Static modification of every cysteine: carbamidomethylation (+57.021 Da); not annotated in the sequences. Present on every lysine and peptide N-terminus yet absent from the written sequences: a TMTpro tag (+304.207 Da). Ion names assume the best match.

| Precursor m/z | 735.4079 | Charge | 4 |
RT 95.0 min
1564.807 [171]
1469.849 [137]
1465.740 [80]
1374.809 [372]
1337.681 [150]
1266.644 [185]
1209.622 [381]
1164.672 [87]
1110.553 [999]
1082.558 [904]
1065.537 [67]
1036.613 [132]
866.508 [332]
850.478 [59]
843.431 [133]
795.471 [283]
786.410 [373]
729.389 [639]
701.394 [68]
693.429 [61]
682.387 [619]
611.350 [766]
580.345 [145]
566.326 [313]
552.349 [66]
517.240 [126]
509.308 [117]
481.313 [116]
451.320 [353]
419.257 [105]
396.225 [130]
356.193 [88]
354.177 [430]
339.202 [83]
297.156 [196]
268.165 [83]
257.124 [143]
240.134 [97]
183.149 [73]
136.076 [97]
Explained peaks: y1 +K = 451.320, y2 +C = 611.350, y3 +A = 682.387, y4 +L = 795.471, y5 +A = 866.508, y7 +GI = 1036.613, y9 +GA = 1164.672, y11 +PL = 1374.809, b1 +N = 419.257, b2 +F = 566.326, b3 +Y = 729.389, b4 +G = 786.410, b5 +G = 843.431, b8 +N[Ammonia-loss]GI = 1110.553, b9 +V = 1209.622, b10 +G = 1266.644, b11 +A = 1337.681, b12 +Q = 1465.740, b13 +V = 1564.807, a3 = 701.394, a8 = 1082.558, internal GAQ = 257.124, internal PLG = 268.165, internal PLGA = 339.202, internal VGAQ = 356.193, internal AQVP = 396.225, internal PLGAGI = 509.308, Imm-Y = 136.076
Top candidate: NFYGGN[Ammonia-loss]GIVGAQVPLGAGIALACK
Estimated confidence: 70%
Other contenders: none of these - 30%

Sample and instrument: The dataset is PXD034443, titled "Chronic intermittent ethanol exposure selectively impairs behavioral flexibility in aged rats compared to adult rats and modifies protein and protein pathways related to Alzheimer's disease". Source species: Rattus norvegicus. Recorded for this sample: material: hippocampus; time: aged (70 weeks old at start); tmt mix: ethanol gavage and water gavage rats; fraction: 20. For digestion, trypsin was used. Acquisition was done on Q Exactive HF.